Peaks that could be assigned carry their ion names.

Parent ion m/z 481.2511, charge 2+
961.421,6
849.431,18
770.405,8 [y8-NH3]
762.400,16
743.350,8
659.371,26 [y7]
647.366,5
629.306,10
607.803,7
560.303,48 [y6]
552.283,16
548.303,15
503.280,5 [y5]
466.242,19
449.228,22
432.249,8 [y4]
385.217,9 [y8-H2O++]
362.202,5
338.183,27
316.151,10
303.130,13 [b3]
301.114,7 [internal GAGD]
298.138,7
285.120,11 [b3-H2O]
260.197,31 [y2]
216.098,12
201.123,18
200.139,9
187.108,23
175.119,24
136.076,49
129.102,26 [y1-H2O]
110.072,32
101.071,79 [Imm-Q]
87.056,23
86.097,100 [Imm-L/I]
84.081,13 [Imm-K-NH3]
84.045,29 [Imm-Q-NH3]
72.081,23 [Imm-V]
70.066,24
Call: SSQVGAGDLK, probability 99%
Elemental formula: C39H68N12O16
Source protein: Lysine-specific demethylase 3A (Kdm3a, Q6PCM1)
Location: 373-382
Organism: Mus musculus
Precursor neutral mass: 960.488 Da
Probably co-isolated: NTEHSMNYQYR, 3+, precursor 481.54. Ions: 175.12 = y1, 216.10 = b2, 338.18 = y2, 466.24 = y3, 629.31 = y4, 743.35 = y5, 961.42 = y7

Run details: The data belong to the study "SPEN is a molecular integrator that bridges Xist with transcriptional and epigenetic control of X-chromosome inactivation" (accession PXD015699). In terms of species, the sample is from Mus musculus. Experimental condition: material: nuclear extract; extract: GFP-trap immunoprecipitate. The protease here was trypsin. Instrument = Q Exactive HF-X; fragmentation = HCD.